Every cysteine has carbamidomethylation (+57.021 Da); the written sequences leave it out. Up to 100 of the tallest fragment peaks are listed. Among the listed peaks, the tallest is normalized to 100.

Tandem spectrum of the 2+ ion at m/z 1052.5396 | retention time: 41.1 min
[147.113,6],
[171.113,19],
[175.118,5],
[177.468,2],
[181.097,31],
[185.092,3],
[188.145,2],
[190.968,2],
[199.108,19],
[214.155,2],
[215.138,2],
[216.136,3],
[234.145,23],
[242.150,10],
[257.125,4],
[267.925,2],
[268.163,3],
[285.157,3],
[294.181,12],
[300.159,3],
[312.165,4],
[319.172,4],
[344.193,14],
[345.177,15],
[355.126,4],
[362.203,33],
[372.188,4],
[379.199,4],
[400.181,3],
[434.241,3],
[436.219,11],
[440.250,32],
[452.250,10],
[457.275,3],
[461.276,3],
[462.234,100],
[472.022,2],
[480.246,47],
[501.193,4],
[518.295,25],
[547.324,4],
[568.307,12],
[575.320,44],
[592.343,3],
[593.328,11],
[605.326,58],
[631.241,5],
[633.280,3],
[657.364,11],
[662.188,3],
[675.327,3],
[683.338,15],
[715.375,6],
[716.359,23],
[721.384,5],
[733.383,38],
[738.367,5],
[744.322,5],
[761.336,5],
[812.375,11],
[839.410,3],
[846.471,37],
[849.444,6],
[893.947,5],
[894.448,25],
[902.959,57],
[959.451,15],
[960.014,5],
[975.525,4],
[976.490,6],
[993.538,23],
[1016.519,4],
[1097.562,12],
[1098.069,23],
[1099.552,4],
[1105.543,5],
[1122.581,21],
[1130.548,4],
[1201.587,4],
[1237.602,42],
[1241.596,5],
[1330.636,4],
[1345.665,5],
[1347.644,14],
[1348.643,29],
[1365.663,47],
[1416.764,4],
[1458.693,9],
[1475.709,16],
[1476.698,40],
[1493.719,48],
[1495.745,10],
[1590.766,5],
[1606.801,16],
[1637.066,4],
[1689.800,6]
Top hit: QGLPTLQQDEFLQSGVQSK picked at isotope +1
Chance of being right: 85%
Calculated mass: 2102.0644 Da
Backbone bonds with an ion: 15 of 18
Protein match: Aftiphilin (AFTPH, Q6ULP2)
Species: Homo sapiens
Measured neutral mass: 2103.065 Da (M+1 peak)
Order not fixed by the main ion series: Q1-L3, P4-T5
Assignments: 147.113 [y1] | 234.145 [y2] | 362.203 [y3] | 461.276 [y4] | 518.295 [y5] | 605.326 [y6] | 733.383 [y7] | 846.471 [y8] | 993.538 [y9] | 1122.581 [y10] | 1237.602 [y11] | 1365.663 [y12] | 683.338 [y12 2+] | 1493.719 [y13] | 1606.801 [y14] | 902.959 [y16 2+] | 216.136 [y2-H2O] | 344.193 [y3-H2O] | 345.177 [y3-NH3] | 715.375 [y7-H2O] | 716.359 [y7-NH3] | 975.525 [y9-H2O] | 1105.543 [y10-NH3] | 1347.644 [y12-H2O] | 1348.643 [y12-NH3] | 1475.709 [y13-H2O] | 1476.698 [y13-NH3] | 738.367 [y13-H2O 2+] | 893.947 [y16-H2O 2+] | 894.448 [y16-NH3 2+] | 379.199 [b4-NH3] | 480.246 [b5-NH3] | 592.343 [b6-H2O] | 593.328 [b6-NH3] | 721.384 [b7-NH3] | 849.444 [b8-NH3] | 171.113 [int GL] | 181.097 [int PT-H2O] | 199.108 [int PT] | 214.155 [int LQ-CO] | 215.138 [int TL] | 242.150 [int LQ] | 257.125 [int QQ] | 285.157 [int GVQ] | 372.188 [int QSGV] | 440.250 [int PTLQ] | 501.193 [int QQDE] | 568.307 [int PTLQQ]

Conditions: This one is from Homo sapiens. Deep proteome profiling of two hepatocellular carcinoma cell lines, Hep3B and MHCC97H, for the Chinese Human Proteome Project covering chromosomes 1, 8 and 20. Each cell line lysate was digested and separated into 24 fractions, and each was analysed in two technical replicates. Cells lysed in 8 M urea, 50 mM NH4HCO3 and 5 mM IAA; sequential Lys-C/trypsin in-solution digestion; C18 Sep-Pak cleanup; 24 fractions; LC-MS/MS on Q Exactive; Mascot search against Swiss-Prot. Experimental condition: run type: fraction series; strain: MHCC97H; material: cells; health: hepatocellular carcinoma; method: Q Exactive, data-dependent LC-MS/MS; fraction: fraction 6. Fragment ions were generated by HCD.